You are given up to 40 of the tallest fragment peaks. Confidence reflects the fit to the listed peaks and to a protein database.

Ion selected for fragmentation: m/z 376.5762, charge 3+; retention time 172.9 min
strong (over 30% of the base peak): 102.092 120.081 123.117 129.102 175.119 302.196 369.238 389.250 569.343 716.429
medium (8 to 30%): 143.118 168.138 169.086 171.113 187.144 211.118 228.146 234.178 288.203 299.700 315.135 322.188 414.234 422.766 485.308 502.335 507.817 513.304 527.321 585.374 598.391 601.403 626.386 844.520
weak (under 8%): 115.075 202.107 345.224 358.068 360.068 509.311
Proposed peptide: IGLKDVITLR
Est. probability: 99%
Chemical formula: C51H94N14O14; Intensity explained: 46%; Measured neutral mass: 1126.707 Da
Ion assignments:
143.118	a_2
171.113	b_2
175.119	y_1
288.203	y_2
389.250	y_3
414.234	GLKD internal
422.766	y_7²⁺
485.308	y_4-NH3
502.335	y_4
507.817	y_9²⁺
509.311	b_5-H2O
527.321	b_5
598.391	a_6
601.403	y_5
626.386	b_6
716.429	y_6
844.520	y_7

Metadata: Species of origin: Homo sapiens. Recorded for this sample: material: ejaculated spermatozoa. The proteins were cleaved with trypsin. Acquired with HCD fragmentation.